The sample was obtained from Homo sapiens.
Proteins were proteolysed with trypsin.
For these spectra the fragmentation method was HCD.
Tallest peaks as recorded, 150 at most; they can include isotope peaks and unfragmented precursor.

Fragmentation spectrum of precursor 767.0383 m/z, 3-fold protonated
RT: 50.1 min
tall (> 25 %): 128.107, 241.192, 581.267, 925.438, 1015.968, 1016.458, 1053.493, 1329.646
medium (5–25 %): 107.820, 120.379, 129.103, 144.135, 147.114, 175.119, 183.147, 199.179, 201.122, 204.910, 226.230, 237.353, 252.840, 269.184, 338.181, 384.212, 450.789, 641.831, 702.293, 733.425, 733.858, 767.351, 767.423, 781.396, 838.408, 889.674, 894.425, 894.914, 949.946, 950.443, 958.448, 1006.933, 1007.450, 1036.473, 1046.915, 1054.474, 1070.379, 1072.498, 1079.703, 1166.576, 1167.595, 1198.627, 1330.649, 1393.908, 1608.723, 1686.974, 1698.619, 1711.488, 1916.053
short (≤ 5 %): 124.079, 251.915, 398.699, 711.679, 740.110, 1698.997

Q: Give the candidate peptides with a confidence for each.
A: (ac)-LIDQYGTHYLQSGSLGGEYR, 99%

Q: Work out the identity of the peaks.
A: 128.107 [a1+]; 175.119 [y1+]; 201.122 [internal SL]; 241.192 [a2+]; 269.184 [b2+]; 338.181 [y2+]; 384.212 [b3+]; 581.267 [y5+]; 733.858 [y13++]; 781.396 [y7+]; 838.408 [y8+]; 894.425 [y16++]; 925.438 [y9+]; 949.946 [y17-NH3++]; 950.443 [y17-NH3++ 13C]; 958.448 [y17++]; 1007.450 [y18-NH3++]; 1015.968 [y18++]; 1036.473 [y10-NH3+]; 1053.493 [y10+]; 1054.474 [b19-NH3++]; 1072.498 [y19++]; 1166.576 [y11+]; 1329.646 [y12+]; 1330.649 [y12+ 13C]

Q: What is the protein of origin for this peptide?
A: Complement component C7 (C7, P10643), residues 295 to 314.

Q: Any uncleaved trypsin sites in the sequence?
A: The peptide contains none.